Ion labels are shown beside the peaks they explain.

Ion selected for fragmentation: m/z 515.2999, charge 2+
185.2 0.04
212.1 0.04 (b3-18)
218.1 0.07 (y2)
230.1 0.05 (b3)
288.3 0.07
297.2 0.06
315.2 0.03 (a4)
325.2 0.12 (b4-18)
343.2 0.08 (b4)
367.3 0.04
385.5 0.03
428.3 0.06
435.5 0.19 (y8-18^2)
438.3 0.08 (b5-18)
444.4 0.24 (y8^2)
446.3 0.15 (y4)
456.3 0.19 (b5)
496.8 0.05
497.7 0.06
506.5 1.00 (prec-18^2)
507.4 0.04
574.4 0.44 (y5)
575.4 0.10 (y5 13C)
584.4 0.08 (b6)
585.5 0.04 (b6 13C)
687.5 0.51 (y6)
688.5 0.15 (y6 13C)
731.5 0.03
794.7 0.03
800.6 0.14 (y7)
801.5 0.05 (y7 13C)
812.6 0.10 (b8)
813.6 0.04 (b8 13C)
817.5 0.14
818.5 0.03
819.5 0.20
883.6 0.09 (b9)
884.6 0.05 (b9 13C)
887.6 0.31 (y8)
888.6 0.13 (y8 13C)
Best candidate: AASLLQDLAK, probability 99%
PTMs: none; Elemental formula: C45H80N12O15; Calculated monoisotopic mass: 1028.5866 Da; Intensity explained: 83%; Backbone bonds with an ion: 7 of 9; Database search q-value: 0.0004; Stretches of unproven order: D7-L8

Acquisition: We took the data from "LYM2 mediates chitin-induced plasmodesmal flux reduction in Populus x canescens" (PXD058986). The sample is from Populus tremula x Populus alba. Leaf extract chitin magnetic-bead pull-down, SDS-PAGE, excised gel region in-gel trypsin digest, C18 stage tip; nanoLC on Acclaim PepMap RSLC, Orbitrap Velos Pro, data-dependent top15 CID in ion trap (MaxQuant peak lists). Sample conditions: strain: INRA 717-1B4; material: leaf; extract: chitin bead affinity pull-down, SDS-PAGE gel slice in-gel tryptic digest. The proteins were cleaved with trypsin. Tandem mass spectra were obtained on LTQ Orbitrap Velos. Fragment masses are of low resolution, good to about 0.5 m/z.